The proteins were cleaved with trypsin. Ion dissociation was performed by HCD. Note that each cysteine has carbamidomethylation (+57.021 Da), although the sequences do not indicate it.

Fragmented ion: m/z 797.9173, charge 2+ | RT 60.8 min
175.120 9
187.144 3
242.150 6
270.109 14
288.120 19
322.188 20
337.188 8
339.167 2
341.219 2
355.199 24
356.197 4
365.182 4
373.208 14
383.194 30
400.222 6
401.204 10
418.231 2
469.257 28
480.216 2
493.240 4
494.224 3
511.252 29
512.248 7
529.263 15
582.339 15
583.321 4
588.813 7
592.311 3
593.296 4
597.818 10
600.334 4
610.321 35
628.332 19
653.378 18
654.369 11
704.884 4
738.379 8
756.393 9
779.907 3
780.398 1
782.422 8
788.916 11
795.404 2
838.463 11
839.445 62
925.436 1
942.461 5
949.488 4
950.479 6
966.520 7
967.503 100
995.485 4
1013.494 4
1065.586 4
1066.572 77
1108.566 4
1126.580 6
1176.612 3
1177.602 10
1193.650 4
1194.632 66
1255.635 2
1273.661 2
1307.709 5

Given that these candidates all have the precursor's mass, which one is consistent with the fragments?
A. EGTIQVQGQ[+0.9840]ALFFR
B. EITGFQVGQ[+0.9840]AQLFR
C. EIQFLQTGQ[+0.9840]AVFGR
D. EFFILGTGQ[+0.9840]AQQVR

Answer: A
b and y ions matched in the spectrum: 21 for A, 6 for B, 1 for C and 1 for D.

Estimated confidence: 0.99
Ions assigned:
ion	m/z
y1	175.120
internal-IQ	242.150
b3-H2O	270.109
b3	288.120
y2	322.188
internal-IQV	341.219
a4	373.208
b4-H2O	383.194
internal-GTIQ	400.222
b4	401.204
y3	469.257
b5-H2O	511.252
b5	529.263
y4	582.339
y10(2+)	597.818
a6	600.334
b6-H2O	610.321
b6	628.332
y5	653.378
y12(2+)	704.884
b7-H2O	738.379
b7	756.393
y6	782.422
precursor-H2O(2+)	788.916
b8-H2O	795.404
y7	839.445
b9-NH3	925.436
b9	942.461
y8-NH3	950.479
y8	967.503
b10-H2O	995.485
b10	1013.494
y9	1066.572
b11-H2O	1108.566
b11	1126.580
y10-NH3	1177.602
y10	1194.632
b12-H2O	1255.635
y11	1307.709